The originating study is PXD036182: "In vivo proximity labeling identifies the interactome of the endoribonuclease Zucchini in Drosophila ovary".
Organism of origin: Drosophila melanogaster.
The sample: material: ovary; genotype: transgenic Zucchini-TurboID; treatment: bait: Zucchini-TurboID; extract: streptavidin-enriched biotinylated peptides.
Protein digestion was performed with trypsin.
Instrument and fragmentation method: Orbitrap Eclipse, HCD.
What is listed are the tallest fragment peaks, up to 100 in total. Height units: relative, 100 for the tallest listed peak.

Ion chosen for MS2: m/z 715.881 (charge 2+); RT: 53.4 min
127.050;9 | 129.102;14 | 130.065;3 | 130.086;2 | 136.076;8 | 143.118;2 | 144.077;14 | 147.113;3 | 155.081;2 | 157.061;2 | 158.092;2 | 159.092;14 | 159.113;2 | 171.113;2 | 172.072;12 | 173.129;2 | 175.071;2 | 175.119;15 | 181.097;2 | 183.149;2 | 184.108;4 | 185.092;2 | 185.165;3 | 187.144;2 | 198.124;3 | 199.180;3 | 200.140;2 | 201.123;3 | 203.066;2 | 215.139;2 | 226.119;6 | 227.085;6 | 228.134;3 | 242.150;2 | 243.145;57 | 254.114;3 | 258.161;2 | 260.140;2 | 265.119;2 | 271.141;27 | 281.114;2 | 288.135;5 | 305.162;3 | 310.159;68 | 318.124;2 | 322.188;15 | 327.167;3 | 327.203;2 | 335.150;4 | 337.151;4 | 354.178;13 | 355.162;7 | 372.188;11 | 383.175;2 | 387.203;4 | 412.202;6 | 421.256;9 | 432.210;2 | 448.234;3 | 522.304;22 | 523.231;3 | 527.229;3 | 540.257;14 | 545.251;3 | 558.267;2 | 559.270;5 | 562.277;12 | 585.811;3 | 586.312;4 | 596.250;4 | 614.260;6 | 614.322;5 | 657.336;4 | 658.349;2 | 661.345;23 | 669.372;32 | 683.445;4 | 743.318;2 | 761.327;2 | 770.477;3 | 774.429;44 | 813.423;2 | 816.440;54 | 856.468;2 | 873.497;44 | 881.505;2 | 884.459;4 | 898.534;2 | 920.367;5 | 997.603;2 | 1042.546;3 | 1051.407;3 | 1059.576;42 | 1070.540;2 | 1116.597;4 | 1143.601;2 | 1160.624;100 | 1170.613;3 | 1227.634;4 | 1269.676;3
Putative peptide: [Carbamidomethyl]-NVTWVIVNLC[Carbamidomethyl]R, probability 0.90
Modified residues: carbamidomethylation on the N-terminus and carbamidomethylation on C10 | Formula: C63H103N19O17S | Theoretical neutral mass: 1429.7500 Da | Bond coverage: 10 of 10 | Protein: Karyopherin alpha 3 (Kap-alpha3, O76522) | Position in protein: 214-224 | Protein's organism: Drosophila melanogaster | Order taken from the database: none
Annotated peaks: 175.119 is y1; 335.150 is y2; 448.234 is y3; 562.277 is y4; 661.345 is y5; 774.429 is y6; 873.497 is y7; 1059.576 is y8; 1160.624 is y9; 172.072 is b1; 271.141 is b2; 372.188 is b3; 558.267 is b4; 657.336 is b5; 158.092 is y1-NH3; 318.124 is y2-NH3; 545.251 is y4-NH3; 856.468 is y7-NH3; 1042.546 is y8-NH3; 1143.601 is y9-NH3; 254.114 is b2-NH3; 354.178 is b3-H2O; 355.162 is b3-NH3; 540.257 is b4-H2O; 144.077 is a1; 243.145 is a2; 173.129 is internal VT-CO; 200.140 is internal NL-CO; 201.123 is internal VT; 228.134 is internal NL; 260.140 is internal TW-CO; 288.135 is internal TW; 327.203 is internal IVN; 387.203 is internal VTW; 159.092 is W immonium